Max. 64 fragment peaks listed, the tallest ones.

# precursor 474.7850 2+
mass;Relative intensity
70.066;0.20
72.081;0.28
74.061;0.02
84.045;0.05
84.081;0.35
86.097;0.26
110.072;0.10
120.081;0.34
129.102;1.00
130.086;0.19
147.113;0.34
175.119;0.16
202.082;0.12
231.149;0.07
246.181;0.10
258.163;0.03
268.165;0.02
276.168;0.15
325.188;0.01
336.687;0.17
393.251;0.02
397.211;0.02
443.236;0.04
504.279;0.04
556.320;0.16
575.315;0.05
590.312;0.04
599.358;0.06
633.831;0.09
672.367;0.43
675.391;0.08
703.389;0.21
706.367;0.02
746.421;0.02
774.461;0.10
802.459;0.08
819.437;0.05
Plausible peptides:
* RAQSLFVK - 98%
PTMs: none
Elemental formula: C43H73N13O11
Calculated mass: 947.5553 Da
Error: +0.2 ppm
Matched intensity: 66%
Protein match: Dedicator of cytokinesis protein 11 (Dock11, A2AF47)
Residues: 95-102
Species: Mus musculus
Order not shown by the fragments: R1-S4
Fragment ions:
72.081 → imm. V
84.045 → imm. Q-NH3
84.081 → imm. K-NH3
86.097 → imm. L/I
120.081 → imm. F
129.102 → y1-H2O
130.086 → y1-NH3
147.113 → y1
246.181 → y2
393.251 → y3
443.236 → b4
556.320 → b5
675.391 → a6
703.389 → b6
774.461 → a7
802.459 → b7
Probably mixed in: KFPAVETR (2+, m/z 474.27): y1 175.119, b2 276.168, y4 504.279, y5 575.315, b6 672.367, y7 819.437

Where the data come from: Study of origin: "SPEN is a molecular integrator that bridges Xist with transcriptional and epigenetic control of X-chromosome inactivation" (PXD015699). The sample under study is from Mus musculus. Experimental condition: material: nuclear extract; extract: GFP-trap immunoprecipitate. The proteins underwent trypsin digestion. Fragmentation by HCD; spectra measured on Q Exactive HF-X.